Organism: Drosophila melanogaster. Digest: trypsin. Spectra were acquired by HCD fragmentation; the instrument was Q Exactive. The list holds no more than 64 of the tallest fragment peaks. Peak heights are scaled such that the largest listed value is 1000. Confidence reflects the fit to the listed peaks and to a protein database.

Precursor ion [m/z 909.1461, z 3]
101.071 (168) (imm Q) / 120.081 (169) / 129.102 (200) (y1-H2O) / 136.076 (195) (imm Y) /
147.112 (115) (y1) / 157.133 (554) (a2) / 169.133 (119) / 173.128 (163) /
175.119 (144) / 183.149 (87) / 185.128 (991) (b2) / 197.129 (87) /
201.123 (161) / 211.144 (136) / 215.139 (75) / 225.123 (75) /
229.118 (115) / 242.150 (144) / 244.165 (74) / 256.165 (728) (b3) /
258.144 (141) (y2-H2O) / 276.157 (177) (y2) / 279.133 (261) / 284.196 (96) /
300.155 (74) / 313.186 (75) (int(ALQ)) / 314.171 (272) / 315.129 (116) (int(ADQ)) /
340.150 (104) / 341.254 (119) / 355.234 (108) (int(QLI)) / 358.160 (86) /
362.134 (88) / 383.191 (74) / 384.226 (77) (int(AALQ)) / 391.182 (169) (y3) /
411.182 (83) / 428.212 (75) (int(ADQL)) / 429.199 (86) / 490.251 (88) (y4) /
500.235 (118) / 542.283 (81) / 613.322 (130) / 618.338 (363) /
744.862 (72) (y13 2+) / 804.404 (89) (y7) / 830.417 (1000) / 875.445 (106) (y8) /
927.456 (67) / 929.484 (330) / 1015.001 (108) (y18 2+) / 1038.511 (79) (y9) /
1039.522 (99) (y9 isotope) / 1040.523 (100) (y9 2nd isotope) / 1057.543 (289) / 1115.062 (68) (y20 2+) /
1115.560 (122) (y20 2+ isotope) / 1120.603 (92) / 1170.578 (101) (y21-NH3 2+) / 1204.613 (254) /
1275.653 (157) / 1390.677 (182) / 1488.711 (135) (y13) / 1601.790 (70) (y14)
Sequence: IAALQTVADQLIAQNHYASNLVDEK 99%
Modifications: none
Chemical formula: C119H193N33O40
Mass error: +3.0 ppm
From protein: Spectrin alpha chain (alpha-Spec, P13395)
Observed mass: 2724.416 Da